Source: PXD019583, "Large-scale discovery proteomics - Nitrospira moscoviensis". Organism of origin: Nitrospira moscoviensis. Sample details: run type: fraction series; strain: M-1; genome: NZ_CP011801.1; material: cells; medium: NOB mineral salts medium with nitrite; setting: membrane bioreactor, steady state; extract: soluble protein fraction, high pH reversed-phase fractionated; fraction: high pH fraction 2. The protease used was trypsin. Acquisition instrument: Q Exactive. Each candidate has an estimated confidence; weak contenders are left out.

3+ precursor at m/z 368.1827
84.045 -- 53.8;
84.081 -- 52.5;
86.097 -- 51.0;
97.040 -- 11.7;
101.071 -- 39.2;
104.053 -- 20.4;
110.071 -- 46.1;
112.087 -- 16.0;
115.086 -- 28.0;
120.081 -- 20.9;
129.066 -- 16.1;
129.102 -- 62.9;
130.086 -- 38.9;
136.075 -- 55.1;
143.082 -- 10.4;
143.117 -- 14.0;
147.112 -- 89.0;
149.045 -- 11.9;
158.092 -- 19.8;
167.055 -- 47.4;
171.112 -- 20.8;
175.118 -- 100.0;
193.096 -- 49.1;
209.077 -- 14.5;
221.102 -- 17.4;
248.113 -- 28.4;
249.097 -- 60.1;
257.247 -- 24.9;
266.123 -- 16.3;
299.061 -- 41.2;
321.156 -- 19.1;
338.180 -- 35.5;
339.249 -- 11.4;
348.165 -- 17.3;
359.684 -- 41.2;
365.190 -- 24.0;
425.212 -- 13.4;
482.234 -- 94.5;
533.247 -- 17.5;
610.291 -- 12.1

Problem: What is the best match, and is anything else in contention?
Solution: QHVQGAGSYR (confident, 99%)

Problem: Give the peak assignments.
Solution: 84.045 immonium Q-NH3, 101.071 a1, 110.071 immonium H, 112.087 immonium R-NH3, 129.066 int(GA), 136.075 immonium Y, 158.092 y1-NH3, 175.118 y1, 248.113 b2-H2O, 249.097 b2-NH3, 266.123 b2, 321.156 y2-NH3, 338.180 y2, 348.165 b3-NH3, 365.190 b3, 425.212 y3, 482.234 y4, 533.247 b5-NH3, 610.291 y6

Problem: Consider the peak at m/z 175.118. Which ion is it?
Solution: m/z 175.118: y1, the last residue (R), charge 1+.

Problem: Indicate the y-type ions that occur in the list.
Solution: y1, y2, y3, y4 and y6.

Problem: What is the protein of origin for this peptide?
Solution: Squalene--hopene cyclase (shc, A0A0K2G895), residues 713 to 722.

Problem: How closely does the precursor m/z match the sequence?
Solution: The mass error is -4.8 ppm, as the calculated m/z is 368.1845.